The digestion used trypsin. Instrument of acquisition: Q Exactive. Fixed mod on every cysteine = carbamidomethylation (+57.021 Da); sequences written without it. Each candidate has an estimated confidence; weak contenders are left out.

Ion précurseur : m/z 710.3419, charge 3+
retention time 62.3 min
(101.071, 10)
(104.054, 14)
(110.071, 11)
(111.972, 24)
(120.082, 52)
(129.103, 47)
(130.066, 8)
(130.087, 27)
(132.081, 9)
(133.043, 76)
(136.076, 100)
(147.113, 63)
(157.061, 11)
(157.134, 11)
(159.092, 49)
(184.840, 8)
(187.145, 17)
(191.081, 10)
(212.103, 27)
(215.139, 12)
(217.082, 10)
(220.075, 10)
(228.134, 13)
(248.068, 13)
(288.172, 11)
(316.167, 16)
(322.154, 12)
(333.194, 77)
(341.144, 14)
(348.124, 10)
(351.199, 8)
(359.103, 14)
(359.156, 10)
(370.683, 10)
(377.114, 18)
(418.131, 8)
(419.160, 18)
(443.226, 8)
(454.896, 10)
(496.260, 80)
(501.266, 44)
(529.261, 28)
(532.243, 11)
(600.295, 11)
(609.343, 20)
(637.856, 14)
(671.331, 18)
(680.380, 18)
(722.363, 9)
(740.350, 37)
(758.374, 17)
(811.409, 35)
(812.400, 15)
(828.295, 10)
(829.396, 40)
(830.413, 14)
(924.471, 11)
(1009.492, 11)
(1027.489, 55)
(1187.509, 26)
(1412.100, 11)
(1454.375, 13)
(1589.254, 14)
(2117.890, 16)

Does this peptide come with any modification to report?
Negative.

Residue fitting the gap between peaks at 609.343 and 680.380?
They sit 71.037 apart, and that matches alanine (A) (residue mass 71.037).

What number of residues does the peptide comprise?
Length: 19 residues.

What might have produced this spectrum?
#1 DKDGIAASAICSEMALYWK (prob. 0.99)

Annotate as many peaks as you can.
147.11 = y1, 333.19 = y2, 496.26 = y3, 609.34 = y4, 680.38 = y5, 811.41 = y6, 1027.49 = y8, 1187.51 = y9, 359.16 = b3, 529.26 = b5, 600.30 = b6, 671.33 = b7, 758.37 = b8, 829.40 = b9, 129.10 = y1-H2O, 130.09 = y1-NH3, 316.17 = y2-NH3, 1009.49 = y8-H2O, 341.14 = b3-H2O, 740.35 = b8-H2O, 370.68 = b8-H2O(2+), 924.47 = b10-H2O, 501.27 = a5, 217.08 = int(SE), 220.08 = int(CS-CO), 248.07 = int(CS), 348.12 = int(SEM), 359.10 = int(CSE-H2O), 377.11 = int(CSE), 419.16 = int(SEMA), 104.05 = immonium M, 133.04 = immonium C(cam), 136.08 = immonium Y, 159.09 = immonium W

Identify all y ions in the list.
y1, y2, y3, y4, y5, y6, y8 and y9.

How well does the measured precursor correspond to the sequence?
That is an error of +3.3 ppm, since the calculated m/z is 710.3396.